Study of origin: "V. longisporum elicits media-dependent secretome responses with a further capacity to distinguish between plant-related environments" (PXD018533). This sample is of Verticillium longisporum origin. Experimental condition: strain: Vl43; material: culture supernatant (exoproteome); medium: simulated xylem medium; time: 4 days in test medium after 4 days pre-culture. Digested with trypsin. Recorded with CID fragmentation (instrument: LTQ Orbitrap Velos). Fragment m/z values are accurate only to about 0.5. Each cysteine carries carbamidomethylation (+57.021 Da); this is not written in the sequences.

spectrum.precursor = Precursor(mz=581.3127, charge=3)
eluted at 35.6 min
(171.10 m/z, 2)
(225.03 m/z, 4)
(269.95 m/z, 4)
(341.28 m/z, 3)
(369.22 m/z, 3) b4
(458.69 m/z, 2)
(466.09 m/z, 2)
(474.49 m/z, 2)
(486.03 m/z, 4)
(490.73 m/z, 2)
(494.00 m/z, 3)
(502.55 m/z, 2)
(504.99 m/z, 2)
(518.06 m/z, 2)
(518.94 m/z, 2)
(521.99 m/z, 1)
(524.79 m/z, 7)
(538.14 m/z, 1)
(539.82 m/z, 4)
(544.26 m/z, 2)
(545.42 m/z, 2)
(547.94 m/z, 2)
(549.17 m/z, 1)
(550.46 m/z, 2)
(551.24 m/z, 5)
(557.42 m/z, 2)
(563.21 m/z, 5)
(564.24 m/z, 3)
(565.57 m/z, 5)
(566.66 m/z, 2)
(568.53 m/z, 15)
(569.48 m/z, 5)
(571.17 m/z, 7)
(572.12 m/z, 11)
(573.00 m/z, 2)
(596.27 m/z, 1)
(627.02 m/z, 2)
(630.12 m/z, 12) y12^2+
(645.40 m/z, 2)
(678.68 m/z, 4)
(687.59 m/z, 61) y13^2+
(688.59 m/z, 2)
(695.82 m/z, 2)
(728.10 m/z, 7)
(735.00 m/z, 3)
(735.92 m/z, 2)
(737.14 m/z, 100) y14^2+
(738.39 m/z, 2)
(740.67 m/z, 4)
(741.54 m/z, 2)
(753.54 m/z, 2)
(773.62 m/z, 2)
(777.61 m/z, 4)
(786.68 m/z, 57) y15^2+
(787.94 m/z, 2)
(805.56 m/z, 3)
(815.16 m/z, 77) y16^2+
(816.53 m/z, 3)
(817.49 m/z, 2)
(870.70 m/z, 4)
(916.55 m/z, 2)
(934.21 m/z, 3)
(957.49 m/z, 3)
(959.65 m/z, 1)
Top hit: IGVVDTGIAYNHNALGK
Estimated confidence: very strong
Molecular formula: C77H124N22O24
Error: +0.2 ppm
Matched intensity: 63%
Precursor neutral mass: 1740.916 Da